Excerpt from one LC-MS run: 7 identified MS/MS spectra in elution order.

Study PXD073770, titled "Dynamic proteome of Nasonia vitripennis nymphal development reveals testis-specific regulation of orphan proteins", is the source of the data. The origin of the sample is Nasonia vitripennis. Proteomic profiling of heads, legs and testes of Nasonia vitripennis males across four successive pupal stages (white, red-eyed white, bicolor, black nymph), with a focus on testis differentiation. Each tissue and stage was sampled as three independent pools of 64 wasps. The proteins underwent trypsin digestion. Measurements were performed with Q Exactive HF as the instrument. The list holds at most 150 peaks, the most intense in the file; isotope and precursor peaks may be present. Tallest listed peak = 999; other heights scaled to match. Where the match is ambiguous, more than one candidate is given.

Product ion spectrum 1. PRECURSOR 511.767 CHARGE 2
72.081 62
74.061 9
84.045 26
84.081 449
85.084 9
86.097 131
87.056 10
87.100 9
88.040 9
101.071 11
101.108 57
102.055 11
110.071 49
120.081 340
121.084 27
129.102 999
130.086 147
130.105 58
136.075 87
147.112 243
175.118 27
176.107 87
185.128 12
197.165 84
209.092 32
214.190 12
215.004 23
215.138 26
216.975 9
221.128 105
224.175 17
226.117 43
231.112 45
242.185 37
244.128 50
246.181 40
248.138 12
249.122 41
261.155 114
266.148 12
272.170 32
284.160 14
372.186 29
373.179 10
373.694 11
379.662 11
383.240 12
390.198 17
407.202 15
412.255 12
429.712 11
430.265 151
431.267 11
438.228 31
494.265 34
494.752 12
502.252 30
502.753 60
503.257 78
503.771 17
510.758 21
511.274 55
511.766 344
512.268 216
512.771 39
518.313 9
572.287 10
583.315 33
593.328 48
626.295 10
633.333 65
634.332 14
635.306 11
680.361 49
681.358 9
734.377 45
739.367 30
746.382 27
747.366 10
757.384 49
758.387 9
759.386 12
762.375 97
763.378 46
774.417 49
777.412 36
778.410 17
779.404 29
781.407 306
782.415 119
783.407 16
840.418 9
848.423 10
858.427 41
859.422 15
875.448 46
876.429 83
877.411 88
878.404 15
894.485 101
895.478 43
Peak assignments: 147.112 (y1 +K), 261.155 (y2 +N), 390.198 (y3 +E), 774.417 (y6 +LRD), 875.448 (y7 +T), 438.228 (y7(2+)), 249.122 (b2 +FT), 518.313 (b4 +LR), 633.333 (b5 +D), 762.375 (b6 +E), 876.429 (b7 +N), 129.102 (y1-H2O), 130.086 (y1-NH3), 244.128 (y2-NH3), 372.186 (y3-H2O), 757.384 (y6-NH3), 858.427 (y7-NH3), 231.112 (b2-H2O), 373.179 (b6-NH3(2+)), 429.712 (b7-H2O(2+)), 221.128 (a2), 734.377 (a6), 848.423 (a7), 502.753 (p-H2O(2+)), 503.257 (p-NH3(2+)), 511.766 (p(2+)), 74.061 (Imm-T), 84.045 (Imm-E-H2O), 84.081 (Imm-K-NH3), 86.097 (Imm-L/I), 87.056 (Imm-N), 88.040 (Imm-D), 101.108 (Imm-K), 102.055 (Imm-E), 120.081 (Imm-F), 85.084 (Imm-K-NH3 isotope), 87.100 (Imm-L/I isotope), 121.084 (Imm-F isotope), 130.105 (y1-H2O isotope), 512.268 (p(2+) isotope), 512.771 (p(2+) 2nd isotope), 634.332 (b5 isotope), 758.387 (y6-NH3 isotope), 763.378 (b6 isotope), 859.422 (y7-NH3 isotope)
Peptide matches:
#1 FTLRDENK (very high)
PTMs: none; Monoisotopic mass: 1021.5193 Da; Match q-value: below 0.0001; Precursor neutral mass: 1021.519 Da
Looks chimeric with: KITSYPSVK, 2+, precursor 511.80. Ions: 242.185 (b2), 246.181 (y2), 430.265 (b4), 593.328 (b5), 680.361 (y6), 777.412 (b7), 781.407 (y7), 894.485 (y8)

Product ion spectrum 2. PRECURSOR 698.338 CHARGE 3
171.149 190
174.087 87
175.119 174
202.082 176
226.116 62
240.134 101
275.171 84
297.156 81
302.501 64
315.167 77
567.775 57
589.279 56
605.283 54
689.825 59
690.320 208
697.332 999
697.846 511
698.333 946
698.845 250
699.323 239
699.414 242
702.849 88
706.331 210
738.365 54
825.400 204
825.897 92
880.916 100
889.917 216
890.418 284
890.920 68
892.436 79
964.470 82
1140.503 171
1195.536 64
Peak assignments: 275.171 (y3 +GAK), 605.283 (y6 +SQD), 706.331 (y7 +T), 892.436 (y9 +SV), 702.849 (y14(2+)), 738.365 (y15(2+) +A), 825.400 (y17(2+) +SS), 889.917 (y18(2+) +E), 202.082 (b2 +NS), 315.167 (b3 +I), 880.916 (y18-H2O(2+)), 297.156 (b3-H2O), 174.087 (a2), 698.333 (p(3+)), 825.897 (y17(2+) isotope), 890.418 (y18(2+) isotope), 890.920 (y18(2+) 2nd isotope)
Peptide matches:
#1 NSIESSAPSKEASVTSQDGAK (high)
PTMs: none; Monoisotopic mass: 2091.9920 Da; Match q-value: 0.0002; Source protein: Dynactin subunit 2 (100122883, A0A7M7PW04); Organism: Nasonia vitripennis; Precursor neutral mass: 2091.992 Da

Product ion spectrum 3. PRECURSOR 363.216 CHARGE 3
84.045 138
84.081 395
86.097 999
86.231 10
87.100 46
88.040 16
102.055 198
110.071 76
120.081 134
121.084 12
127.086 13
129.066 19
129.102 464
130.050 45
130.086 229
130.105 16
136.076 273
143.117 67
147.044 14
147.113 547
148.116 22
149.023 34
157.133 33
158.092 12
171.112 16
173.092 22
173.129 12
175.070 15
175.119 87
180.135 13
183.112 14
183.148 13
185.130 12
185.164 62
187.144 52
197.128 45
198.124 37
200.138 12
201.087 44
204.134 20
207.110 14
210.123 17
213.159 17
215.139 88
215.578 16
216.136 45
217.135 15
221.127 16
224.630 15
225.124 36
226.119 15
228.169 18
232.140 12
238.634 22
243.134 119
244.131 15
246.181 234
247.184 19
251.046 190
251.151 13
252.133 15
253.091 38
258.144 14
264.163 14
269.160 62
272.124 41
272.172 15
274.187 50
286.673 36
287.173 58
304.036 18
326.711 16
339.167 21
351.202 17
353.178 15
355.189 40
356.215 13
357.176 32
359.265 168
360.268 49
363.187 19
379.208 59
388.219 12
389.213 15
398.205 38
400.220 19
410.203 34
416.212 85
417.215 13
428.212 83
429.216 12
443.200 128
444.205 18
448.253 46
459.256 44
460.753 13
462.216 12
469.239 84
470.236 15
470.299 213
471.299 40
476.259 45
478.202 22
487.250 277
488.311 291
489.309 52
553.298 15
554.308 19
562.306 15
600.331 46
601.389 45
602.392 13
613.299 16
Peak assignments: 147.113 (y1 +K), 246.181 (y2 +V), 359.265 (y3 +L), 180.135 (y3(2+)), 488.311 (y4 +E), 601.389 (y5 +L), 216.136 (b2 +SK), 287.173 (b3 +A), 416.212 (b4 +E), 487.250 (b5 +A), 244.131 (b5(2+)), 600.331 (b6 +L), 129.102 (y1-H2O), 130.086 (y1-NH3), 228.169 (y2-H2O), 470.299 (y4-H2O), 198.124 (b2-H2O), 269.160 (b3-H2O), 398.205 (b4-H2O), 469.239 (b5-H2O), 388.219 (a4), 459.256 (a5), 157.133 (internal AL-CO), 173.092 (internal AE-CO), 185.130 (internal AL), 185.164 (internal LV-CO), 200.138 (internal KA), 201.087 (internal AE), 213.159 (internal LV), 215.139 (internal LE-CO), 225.124 (internal LE-H2O), 243.134 (internal LE), 272.124 (internal AEA), 356.215 (internal LEL), 400.220 (internal KAEA), 84.045 (Imm-E-H2O), 84.081 (Imm-K-NH3), 86.097 (Imm-L/I), 102.055 (Imm-E), 87.100 (Imm-L/I isotope), 130.105 (y1-H2O isotope), 148.116 (y1 isotope), 247.184 (y2 isotope), 360.268 (y3 isotope), 417.215 (b4 isotope), 471.299 (y4-H2O isotope), 602.392 (y5 isotope)
Peptide matches:
#1 SKAEALELVK (very high)
PTMs: none; Monoisotopic mass: 1086.6285 Da; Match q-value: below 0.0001; Source protein: Peptidyl-prolyl cis-trans isomerase (100113537, A0A7M7R1T5); Organism: Nasonia vitripennis; Precursor neutral mass: 1086.626 Da

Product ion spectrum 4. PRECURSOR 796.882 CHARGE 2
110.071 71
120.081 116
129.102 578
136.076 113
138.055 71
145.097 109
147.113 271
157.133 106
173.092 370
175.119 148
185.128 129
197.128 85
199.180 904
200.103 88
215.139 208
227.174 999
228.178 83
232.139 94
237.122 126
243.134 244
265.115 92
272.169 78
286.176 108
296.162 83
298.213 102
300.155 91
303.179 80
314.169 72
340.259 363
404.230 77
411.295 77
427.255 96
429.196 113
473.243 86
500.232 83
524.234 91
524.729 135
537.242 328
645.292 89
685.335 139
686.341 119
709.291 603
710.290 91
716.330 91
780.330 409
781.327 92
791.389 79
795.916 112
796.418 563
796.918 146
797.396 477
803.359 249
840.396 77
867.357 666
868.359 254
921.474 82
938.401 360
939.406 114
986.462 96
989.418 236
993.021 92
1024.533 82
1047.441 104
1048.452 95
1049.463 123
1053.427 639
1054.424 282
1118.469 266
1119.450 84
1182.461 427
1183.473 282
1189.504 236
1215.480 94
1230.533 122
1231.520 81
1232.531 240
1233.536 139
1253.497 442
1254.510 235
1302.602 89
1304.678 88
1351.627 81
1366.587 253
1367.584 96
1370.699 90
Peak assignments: 175.119 (y1 +R), 232.139 (y2 +G), 303.179 (y3 +A), 537.242 (y5 +SM(+15.99)), 709.291 (y7 +GD), 780.330 (y8 +A), 867.357 (y9 +S), 938.401 (y10 +A), 1053.427 (y11 +D), 1182.461 (y12 +E), 1253.497 (y13 +A), 1366.587 (y14 +L), 227.174 (b2 +LI), 340.259 (b3 +L), 411.295 (b4 +A), 473.243 (y5-CH4SO), 645.292 (y7-CH4SO), 716.330 (y8-CH4SO), 803.359 (y9-CH4SO), 1118.469 (y12-CH4SO), 1189.504 (y13-CH4SO), 199.180 (a2), 157.133 (internal LA-CO), 185.128 (internal LA), 298.213 (internal ILA), 314.169 (internal LAE), 427.255 (internal ILAE), 429.196 (internal LAED), 228.178 (b2 isotope), 710.290 (y7 isotope), 781.327 (y8 isotope), 868.359 (y9 isotope), 939.406 (y10 isotope), 1054.424 (y11 isotope), 1183.473 (y12 isotope), 1254.510 (y13 isotope), 1367.584 (y14 isotope)
Peptide matches:
#1 LILAEDASAGDSM(+15.99)AGR (very high)
PTMs: oxidation on M13; Monoisotopic mass: 1591.7512 Da; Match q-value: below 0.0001; Precursor neutral mass: 1591.749 Da

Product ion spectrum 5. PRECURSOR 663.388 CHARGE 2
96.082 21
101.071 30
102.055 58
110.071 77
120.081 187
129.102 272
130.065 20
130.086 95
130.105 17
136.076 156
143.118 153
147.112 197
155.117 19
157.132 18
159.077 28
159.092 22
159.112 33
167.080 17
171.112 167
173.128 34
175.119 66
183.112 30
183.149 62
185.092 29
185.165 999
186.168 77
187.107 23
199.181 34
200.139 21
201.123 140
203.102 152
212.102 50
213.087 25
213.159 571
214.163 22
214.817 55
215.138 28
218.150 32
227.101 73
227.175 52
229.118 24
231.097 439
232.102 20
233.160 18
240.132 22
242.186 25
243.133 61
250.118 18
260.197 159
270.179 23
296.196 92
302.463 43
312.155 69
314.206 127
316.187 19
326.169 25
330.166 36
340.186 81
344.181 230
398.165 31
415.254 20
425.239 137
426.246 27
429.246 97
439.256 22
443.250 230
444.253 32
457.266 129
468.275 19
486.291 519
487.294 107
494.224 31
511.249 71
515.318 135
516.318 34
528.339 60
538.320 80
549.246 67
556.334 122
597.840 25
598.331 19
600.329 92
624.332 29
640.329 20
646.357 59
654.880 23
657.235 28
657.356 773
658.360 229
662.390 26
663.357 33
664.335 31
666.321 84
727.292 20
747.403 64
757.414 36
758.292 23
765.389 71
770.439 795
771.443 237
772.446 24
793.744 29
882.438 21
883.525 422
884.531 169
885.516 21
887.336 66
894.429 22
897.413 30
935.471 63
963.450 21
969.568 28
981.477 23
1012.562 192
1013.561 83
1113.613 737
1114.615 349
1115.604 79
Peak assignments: 147.112 (y1 +K), 260.197 (y2 +L), 486.291 (y4 +PE), 600.329 (y5 +N), 657.356 (y6 +G), 770.439 (y7 +L), 883.525 (y8 +I), 1012.562 (y9 +E), 1113.613 (y10 +T), 213.159 (b2 +IV), 314.206 (b3 +T), 443.250 (b4 +E), 556.334 (b5 +I), 129.102 (y1-H2O), 130.086 (y1-NH3), 242.186 (y2-H2O), 640.329 (y6-NH3), 597.840 (y11-H2O(2+)), 598.331 (y11-NH3(2+)), 296.196 (b3-H2O), 425.239 (b4-H2O), 538.320 (b5-H2O), 185.165 (a2), 415.254 (a4), 528.339 (a5), 654.880 (p-NH3(2+)), 143.118 (internal LG-CO), 171.112 (internal LG), 173.128 (internal VT-CO), 183.112 (internal VT-H2O), 199.181 (internal IL-CO), 201.123 (internal VT), 203.102 (internal TE-CO), 212.102 (internal NP), 213.087 (internal TE-H2O), 215.138 (internal EI-CO), 227.101 (internal PE), 227.175 (internal IL), 231.097 (internal TE), 243.133 (internal EI), 312.155 (internal VTE-H2O), 326.169 (internal TEI-H2O), 330.166 (internal VTE), 340.186 (internal PEL), 344.181 (internal TEI), 398.165 (internal GNPE), 457.266 (internal TEIL), 102.055 (Imm-E), 130.105 (y1-H2O isotope), 186.168 (a2 isotope), 214.163 (b2 isotope), 232.102 (internal TE isotope), 426.246 (b4-H2O isotope), 444.253 (b4 isotope), 487.294 (y4 isotope), 658.360 (y6 isotope), 771.443 (y7 isotope), 772.446 (y7 2nd isotope), 884.531 (y8 isotope), 1013.561 (y9 isotope), 1114.615 (y10 isotope)
Peptide matches:
#1 IVTEILGNPELK (very high)
PTMs: none; Monoisotopic mass: 1324.7602 Da; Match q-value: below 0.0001; Precursor neutral mass: 1324.761 Da

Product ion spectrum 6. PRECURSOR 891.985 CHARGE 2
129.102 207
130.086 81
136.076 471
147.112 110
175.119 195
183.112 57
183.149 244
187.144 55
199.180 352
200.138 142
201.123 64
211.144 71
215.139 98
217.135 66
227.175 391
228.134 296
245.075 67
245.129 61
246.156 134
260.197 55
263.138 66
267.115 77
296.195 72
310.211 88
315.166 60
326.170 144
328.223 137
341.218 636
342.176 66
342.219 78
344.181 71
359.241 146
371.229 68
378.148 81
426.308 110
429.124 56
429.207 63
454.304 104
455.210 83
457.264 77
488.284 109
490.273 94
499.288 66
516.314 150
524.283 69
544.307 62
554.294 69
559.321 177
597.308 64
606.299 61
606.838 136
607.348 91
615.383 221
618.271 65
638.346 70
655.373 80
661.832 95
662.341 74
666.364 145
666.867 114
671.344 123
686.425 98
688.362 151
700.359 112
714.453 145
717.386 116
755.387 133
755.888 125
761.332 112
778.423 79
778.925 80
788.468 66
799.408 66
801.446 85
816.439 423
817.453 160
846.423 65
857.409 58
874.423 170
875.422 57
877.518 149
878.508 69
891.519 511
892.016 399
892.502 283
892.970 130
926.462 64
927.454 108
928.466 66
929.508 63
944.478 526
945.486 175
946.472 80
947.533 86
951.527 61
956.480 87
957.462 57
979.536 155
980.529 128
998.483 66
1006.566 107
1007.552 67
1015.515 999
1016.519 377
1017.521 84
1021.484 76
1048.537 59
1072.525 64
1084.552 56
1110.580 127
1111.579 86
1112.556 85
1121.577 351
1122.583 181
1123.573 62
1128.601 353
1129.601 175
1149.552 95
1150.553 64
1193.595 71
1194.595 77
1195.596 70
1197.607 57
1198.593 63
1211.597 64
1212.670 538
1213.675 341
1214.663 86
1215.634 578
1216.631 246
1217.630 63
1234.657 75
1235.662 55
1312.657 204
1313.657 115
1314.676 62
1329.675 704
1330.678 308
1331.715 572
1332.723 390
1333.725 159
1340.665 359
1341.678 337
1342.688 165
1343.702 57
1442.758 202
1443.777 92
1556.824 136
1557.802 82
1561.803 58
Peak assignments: 175.119 (y1 +R), 246.156 (y2 +A), 359.241 (y3 +L), 488.284 (y4 +E), 559.321 (y5 +A), 688.362 (y6 +E), 944.478 (y8 +QQ), 1015.515 (y9 +A), 1128.601 (y10 +L), 1215.634 (y11 +S), 1329.675 (y12 +N), 1442.758 (y13 +L), 227.175 (b2 +LL), 341.218 (b3 +N), 454.304 (b4 +L), 655.373 (b6 +NS), 926.462 (y8-H2O), 927.454 (y8-NH3), 998.483 (y9-NH3), 1110.580 (y10-H2O), 1312.657 (y12-NH3), 638.346 (b6-NH3), 199.180 (a2), 426.308 (a4), 183.112 (internal SL-H2O), 200.138 (internal LN-CO), 201.123 (internal SL), 228.134 (internal LN), 315.166 (internal LNS), 342.176 (internal NLN), 429.207 (internal NLNS), 342.219 (b3 isotope), 928.466 (y8-NH3 isotope), 945.486 (y8 isotope), 1016.519 (y9 isotope), 1017.521 (y9 2nd isotope), 1111.579 (y10-H2O isotope), 1129.601 (y10 isotope), 1216.631 (y11 isotope), 1217.630 (y11 2nd isotope), 1313.657 (y12-NH3 isotope), 1330.678 (y12 isotope)
Peptide matches:
#1 LLNLNSLAQQEAELAR (very high)
PTMs: none; Monoisotopic mass: 1781.9636 Da; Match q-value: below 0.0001; Source protein: Cilia- and flagella-associated protein 45 (100119909, A0A7M7HGM2); Organism: Nasonia vitripennis; Precursor neutral mass: 1781.955 Da
Looks chimeric with: KRGFEVVYMTEPIDEYVVQQLK, 3+, precursor 891.13. Ions: 147.112 (y1), 260.197 (y2), 516.314 (y4), 615.383 (y5), 714.453 (y6), 877.518 (y7), 979.536 (b8), 1121.577 (y9), 1331.715 (y11), 1340.665 (b11), 1561.803 (y13)

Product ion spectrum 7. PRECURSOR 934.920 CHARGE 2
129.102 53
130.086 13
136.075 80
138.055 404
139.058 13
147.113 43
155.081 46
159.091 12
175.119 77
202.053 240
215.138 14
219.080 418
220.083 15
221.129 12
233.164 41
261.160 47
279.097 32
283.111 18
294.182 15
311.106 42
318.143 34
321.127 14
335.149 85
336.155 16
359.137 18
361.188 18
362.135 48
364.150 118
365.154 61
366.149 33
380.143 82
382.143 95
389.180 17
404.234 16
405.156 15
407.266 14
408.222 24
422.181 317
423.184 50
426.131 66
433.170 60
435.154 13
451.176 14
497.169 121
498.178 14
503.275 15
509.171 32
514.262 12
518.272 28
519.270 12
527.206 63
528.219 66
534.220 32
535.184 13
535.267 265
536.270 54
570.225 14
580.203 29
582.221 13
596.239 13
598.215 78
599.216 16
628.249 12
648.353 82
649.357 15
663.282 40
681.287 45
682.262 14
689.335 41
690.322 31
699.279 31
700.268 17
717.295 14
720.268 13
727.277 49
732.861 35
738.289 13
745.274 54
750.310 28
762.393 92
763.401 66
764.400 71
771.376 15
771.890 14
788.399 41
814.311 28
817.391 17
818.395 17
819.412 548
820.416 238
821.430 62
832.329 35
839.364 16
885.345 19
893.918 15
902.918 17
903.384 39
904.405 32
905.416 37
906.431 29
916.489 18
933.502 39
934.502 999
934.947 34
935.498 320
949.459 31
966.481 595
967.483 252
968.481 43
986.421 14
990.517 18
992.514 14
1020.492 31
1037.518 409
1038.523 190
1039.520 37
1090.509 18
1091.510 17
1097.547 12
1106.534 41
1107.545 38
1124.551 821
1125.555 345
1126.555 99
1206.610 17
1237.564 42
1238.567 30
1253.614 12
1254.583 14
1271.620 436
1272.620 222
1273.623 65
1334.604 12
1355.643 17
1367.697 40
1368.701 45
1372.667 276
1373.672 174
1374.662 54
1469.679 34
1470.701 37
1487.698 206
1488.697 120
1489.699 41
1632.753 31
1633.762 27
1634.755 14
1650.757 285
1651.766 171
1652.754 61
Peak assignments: 175.119 (y1 +R), 335.149 (y2 +C(+57.02)), 422.181 (y3 +S), 535.267 (y4 +L), 648.353 (y5 +I), 762.393 (y6 +N), 819.412 (y7 +G), 966.481 (y8 +F), 1037.518 (y9 +A), 1124.551 (y10 +S), 1271.620 (y11 +F), 1372.667 (y12 +T), 1487.698 (y13 +D), 1650.757 (y14 +Y), 219.080 (b2 +AM(+15.99)), 382.143 (b3 +Y), 497.169 (b4 +D), 598.215 (b5 +T), 405.156 (y3-NH3), 949.459 (y8-NH3), 1020.492 (y9-NH3), 1106.534 (y10-H2O), 1253.614 (y11-H2O), 1254.583 (y11-NH3), 1355.643 (y12-NH3), 1469.679 (y13-H2O), 1632.753 (y14-H2O), 155.081 (b2-CH4SO), 318.143 (b3-CH4SO), 433.170 (b4-CH4SO), 534.220 (b5-CH4SO), 580.203 (b5-H2O), 681.287 (b6-CH4SO), 727.277 (b6-H2O), 814.311 (b7-H2O), 885.345 (b8-H2O), 986.421 (b9-CH4SO), 570.225 (a5), 902.918 (p-CH4SO(2+)), 279.097 (internal YD), 283.111 (internal M(+15.99)Y-CO), 311.106 (internal M(+15.99)Y), 336.155 (internal TFS), 362.135 (internal YDT-H2O), 364.150 (internal DTF), 380.143 (internal YDT), 426.131 (internal M(+15.99)YD), 136.075 (Imm-Y), 220.083 (b2 isotope), 365.154 (internal DTF isotope), 423.184 (y3 isotope), 536.270 (y4 isotope), 599.216 (b5 isotope), 649.357 (y5 isotope), 763.401 (y6 isotope), 820.416 (y7 isotope), 967.483 (y8 isotope), 968.481 (y8 2nd isotope), 1038.523 (y9 isotope), 1039.520 (y9 2nd isotope), 1107.545 (y10-H2O isotope), 1125.555 (y10 isotope), 1126.555 (y10 2nd isotope), 1272.620 (y11 isotope), 1273.623 (y11 2nd isotope), 1373.672 (y12 isotope), 1488.697 (y13 isotope), 1489.699 (y13 2nd isotope), 1633.762 (y14-H2O isotope), 1634.755 (y14-H2O 2nd isotope), 1651.766 (y14 isotope)
Peptide matches:
#1 AM(+15.99)YDTFSAFGNILSC(+57.02)R (very high)
PTMs: oxidation on M2 and carbamidomethylation on C15; Monoisotopic mass: 1867.8233 Da; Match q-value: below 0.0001; Source protein: Polyadenylate-binding protein (100113726, A0A7M7J6Q0); Organism: Nasonia vitripennis; Precursor neutral mass: 1867.825 Da
Looks chimeric with: SGPFGQIFRPDNFVFGQSGAGNNWAK, 3+, precursor 933.45. Ions: 147.113 (y1), 389.180 (b4), 518.272 (y4), 689.335 (y6), 817.391 (y8), 990.517 (b9)